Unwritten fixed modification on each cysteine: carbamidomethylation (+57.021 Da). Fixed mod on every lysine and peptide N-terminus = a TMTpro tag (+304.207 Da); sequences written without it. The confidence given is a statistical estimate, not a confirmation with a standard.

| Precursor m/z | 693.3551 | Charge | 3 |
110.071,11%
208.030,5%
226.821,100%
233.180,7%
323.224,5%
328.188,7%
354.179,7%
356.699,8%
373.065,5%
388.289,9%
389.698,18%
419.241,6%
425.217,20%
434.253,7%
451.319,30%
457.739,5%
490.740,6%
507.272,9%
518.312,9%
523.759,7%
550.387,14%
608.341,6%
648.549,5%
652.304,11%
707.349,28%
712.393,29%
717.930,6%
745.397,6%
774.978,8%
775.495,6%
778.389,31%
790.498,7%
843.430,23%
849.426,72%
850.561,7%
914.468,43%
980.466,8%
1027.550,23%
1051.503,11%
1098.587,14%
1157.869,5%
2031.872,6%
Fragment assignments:
immonium H 110.071
y5++ 328.188
y6++ 356.699
y3 419.241
b1 434.253
y8++ 457.739
y4 518.312
b4 707.349
y6 712.393
b5 778.389
y7 843.430
b6 849.426
y8 914.468
b7 980.466
y9 1027.550
b8 1051.503
y10 1098.587
Proposed peptide: Q[Deamidated]GTDAAMALAMGHVMLR (confidence 98%)
Modifications: deamidation on Q1; Matched intensity: 52%; Precursor neutral mass: 2077.043 Da; Stretches of unproven order: G2-D4, M15-R17

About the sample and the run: Digestion enzyme: trypsin. Mass spectrometer: Orbitrap Fusion Lumos.